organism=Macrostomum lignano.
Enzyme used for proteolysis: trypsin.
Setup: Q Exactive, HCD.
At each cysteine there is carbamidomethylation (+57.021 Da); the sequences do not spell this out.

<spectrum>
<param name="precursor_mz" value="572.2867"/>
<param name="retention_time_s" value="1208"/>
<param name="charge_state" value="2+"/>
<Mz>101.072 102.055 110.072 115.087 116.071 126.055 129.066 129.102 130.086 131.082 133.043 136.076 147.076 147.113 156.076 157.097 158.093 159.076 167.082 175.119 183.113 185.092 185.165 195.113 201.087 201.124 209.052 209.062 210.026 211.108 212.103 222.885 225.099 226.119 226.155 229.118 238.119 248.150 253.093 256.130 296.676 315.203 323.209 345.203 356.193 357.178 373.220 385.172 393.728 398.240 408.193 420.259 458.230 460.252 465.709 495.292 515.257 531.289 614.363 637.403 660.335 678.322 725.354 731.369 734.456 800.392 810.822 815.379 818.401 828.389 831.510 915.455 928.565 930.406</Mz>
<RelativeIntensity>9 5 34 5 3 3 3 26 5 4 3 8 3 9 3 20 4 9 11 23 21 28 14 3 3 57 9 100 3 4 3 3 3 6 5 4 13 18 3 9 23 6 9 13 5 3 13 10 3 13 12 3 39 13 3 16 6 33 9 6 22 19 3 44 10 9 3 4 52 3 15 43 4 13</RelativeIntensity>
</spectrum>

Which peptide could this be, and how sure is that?
* EVPSAEASPTR, 0.99

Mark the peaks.
201.12 -> a2 | 818.40 -> y8 | 731.37 -> y7 | 915.46 -> y9 | 458.23 -> y9^2+ | 531.29 -> y5 | 175.12 -> y1 | 660.34 -> y6 | 238.12 -> internal PSA-18 | 460.25 -> y4 | 373.22 -> y3 | 385.17 -> internal PSAE | 256.13 -> internal PSA | 800.39 -> y8-18 | 356.19 -> y3-17 | 102.06 -> a1 | 211.11 -> b2-18 | 229.12 -> b2 | 158.09 -> y1-17 | 357.18 -> internal ASPT

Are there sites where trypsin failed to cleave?
There are none.

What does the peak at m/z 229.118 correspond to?
m/z: 229.118 | Ion: b2 | Description: the first 2 residues (EV), charge 1+